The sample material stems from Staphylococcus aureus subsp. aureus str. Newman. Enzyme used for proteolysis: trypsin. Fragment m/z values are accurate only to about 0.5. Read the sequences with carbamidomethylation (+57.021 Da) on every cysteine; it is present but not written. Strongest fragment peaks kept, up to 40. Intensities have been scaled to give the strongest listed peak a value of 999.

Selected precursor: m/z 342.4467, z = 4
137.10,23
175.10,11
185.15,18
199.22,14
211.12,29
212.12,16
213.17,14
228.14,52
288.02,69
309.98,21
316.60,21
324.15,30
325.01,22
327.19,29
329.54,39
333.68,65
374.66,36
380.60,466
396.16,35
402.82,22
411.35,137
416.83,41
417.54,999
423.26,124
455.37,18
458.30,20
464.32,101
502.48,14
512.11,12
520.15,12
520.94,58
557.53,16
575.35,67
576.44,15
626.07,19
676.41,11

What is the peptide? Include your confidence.
* VQVIK(+8)DTPEHGK(+8) | 0.99

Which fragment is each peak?
y11-H2O^3+ 417.54
y10^3+ 380.60
b4-NH3 or y11^3+ 423.26
y8^2+ 464.32
y5 575.35
y9^2+ 520.94
b2 228.14
y7^2+ 396.16
b3 327.19
b2-NH3 211.12
y1-H2O 137.10